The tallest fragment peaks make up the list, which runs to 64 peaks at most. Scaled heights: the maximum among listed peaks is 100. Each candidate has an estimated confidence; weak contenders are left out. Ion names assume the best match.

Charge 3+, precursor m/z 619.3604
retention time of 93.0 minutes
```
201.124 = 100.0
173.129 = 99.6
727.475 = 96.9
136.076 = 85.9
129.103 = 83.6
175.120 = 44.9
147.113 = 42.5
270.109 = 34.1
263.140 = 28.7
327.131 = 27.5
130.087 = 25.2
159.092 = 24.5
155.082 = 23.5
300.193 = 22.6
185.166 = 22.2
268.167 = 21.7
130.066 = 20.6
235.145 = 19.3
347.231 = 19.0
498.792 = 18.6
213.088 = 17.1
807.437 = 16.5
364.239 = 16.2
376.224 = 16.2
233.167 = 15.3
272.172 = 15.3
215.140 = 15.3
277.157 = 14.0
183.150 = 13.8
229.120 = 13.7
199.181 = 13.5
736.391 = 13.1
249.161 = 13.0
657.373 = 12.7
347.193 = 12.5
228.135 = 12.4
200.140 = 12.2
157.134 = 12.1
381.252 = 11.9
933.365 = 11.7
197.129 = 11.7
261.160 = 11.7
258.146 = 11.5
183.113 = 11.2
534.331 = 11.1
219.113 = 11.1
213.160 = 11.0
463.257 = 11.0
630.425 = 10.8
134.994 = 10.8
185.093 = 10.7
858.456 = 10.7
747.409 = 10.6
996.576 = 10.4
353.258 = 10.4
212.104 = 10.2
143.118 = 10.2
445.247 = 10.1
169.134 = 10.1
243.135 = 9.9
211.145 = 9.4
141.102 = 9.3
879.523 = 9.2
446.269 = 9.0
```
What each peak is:
147.113: y1
347.231: y3
630.425: y6
727.475: y7
364.239: y7++
996.576: y10
498.792: y10++
201.124: b2
300.193: b3
463.257: b4
129.103: y1-H2O
130.087: y1-NH3
183.113: b2-H2O
445.247: b4-H2O
173.129: a2
155.082: internal GP
185.093: internal DP-CO
185.166: internal IV-CO
197.129: internal IT-H2O
212.104: internal GPG
213.088: internal DP
213.160: internal IV
215.140: internal IT
228.135: internal VGA
235.145: internal VY-CO
249.161: internal YL-CO
263.140: internal VY
268.167: internal PGL
270.109: internal PGD
277.157: internal YL
327.131: internal GPGD
376.224: internal IVY
381.252: internal PGLI
136.076: Imm-Y
What it could be: {"SIVYLVGAGPGDPGLITVK": 0.90}
Chemical formula: C86H142N20O25; Precursor mass error: +7.5 ppm; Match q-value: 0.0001; Order not shown by the fragments: S1-I2, L5-G9, P10-D12, G14-I16, T17-V18

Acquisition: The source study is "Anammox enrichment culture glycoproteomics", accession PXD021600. The study's record names Candidatus Kuenenia stuttgartensis and Candidatus Brocadia sapporoensis. Recorded for this sample: material: enrichment culture biomass. The digesting enzyme was trypsin. Acquisition: HCD on Q Exactive.